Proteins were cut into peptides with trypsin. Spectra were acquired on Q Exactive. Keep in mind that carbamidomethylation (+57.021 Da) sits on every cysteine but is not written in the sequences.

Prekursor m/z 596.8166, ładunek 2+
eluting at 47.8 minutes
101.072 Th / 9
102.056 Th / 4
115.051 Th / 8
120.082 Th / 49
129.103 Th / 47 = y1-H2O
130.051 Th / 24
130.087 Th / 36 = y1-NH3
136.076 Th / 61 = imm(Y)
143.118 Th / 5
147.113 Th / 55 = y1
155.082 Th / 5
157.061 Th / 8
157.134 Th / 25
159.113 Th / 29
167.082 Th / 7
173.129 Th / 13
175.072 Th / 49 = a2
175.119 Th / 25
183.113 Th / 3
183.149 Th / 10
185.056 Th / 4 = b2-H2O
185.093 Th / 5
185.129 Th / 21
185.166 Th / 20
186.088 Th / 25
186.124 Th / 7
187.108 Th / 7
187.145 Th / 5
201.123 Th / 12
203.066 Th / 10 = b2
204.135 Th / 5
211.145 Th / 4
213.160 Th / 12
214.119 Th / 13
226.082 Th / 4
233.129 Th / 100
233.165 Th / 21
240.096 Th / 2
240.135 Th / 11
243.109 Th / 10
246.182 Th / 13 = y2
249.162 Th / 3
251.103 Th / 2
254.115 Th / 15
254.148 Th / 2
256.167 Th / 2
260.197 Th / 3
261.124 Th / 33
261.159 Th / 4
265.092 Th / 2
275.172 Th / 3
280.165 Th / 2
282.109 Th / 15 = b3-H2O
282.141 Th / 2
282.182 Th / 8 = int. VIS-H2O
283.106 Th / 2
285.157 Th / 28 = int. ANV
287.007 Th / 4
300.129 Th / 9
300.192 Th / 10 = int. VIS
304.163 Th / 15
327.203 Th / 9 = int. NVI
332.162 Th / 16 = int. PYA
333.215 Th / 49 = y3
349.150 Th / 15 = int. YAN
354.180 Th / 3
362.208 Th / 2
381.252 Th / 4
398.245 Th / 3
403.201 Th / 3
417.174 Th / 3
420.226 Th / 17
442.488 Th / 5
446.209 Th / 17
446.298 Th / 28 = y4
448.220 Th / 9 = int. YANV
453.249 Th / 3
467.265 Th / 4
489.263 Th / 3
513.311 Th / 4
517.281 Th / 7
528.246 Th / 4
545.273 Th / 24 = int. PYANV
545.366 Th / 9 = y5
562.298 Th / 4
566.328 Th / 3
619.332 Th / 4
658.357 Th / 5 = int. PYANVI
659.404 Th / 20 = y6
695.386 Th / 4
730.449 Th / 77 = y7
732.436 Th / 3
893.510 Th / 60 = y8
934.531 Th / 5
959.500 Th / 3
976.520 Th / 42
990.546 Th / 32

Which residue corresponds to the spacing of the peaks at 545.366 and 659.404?
Between the peaks lies a gap of 114.038, matching asparagine (N), for which the residue mass is 114.043.

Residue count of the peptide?
Its length is 11 residues.

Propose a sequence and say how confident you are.
DSPYANVISVK (secure, 99%)

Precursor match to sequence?
The calculated m/z equals 596.8141; accordingly, the error equals +4.3 ppm.

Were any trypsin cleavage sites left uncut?
Zero.

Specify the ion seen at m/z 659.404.
The signal at m/z 659.404 is annotated y6: the last 6 residues (NVISVK), charge 1+.

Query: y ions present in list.
y1, y2, y3, y4, y5, y6, y7 and y8.